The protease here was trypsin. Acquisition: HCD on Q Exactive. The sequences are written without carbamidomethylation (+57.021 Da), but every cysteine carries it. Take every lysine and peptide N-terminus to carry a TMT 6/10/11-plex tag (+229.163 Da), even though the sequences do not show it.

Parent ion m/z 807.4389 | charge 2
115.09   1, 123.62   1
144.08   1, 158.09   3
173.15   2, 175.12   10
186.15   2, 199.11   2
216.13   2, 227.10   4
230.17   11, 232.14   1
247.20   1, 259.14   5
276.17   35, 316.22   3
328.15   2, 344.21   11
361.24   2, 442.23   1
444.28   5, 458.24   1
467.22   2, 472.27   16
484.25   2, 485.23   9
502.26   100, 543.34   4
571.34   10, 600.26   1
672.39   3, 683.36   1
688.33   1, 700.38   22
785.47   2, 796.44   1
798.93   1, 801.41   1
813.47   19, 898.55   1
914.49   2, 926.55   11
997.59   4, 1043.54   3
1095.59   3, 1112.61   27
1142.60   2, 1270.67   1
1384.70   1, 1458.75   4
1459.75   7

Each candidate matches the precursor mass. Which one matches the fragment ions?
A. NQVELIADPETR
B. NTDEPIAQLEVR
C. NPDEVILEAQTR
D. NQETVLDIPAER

NQVELIADPETR (A). Ion matches (b and y): 17 for A, 3 for B, 4 for C and 5 for D.

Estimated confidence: 99%
What each peak is: 158.09 = y1-NH3; 175.12 = y1; 199.11 = int. PE-CO; 227.10 = int. PE; 230.17 = cleaved tag; 259.14 = y2-NH3; 276.17 = y2; 316.22 = a1; 328.15 = int. PET; 344.21 = b1; 444.28 = a2; 472.27 = b2; 484.25 = y4-H2O; 485.23 = y4-NH3; 502.26 = y4; 543.34 = a3; 571.34 = b3; 600.26 = y5-NH3; 672.39 = a4; 683.36 = b4-NH3; 688.33 = y6; 700.38 = b4; 785.47 = a5; 796.44 = b5-NH3; 798.93 = prec-NH3 2+; 801.41 = y7; 813.47 = b5; 898.55 = a6; 914.49 = y8; 926.55 = b6; 997.59 = b7; 1043.54 = y9; 1095.59 = b8-NH3; 1112.61 = b8; 1142.60 = y10; 1270.67 = y11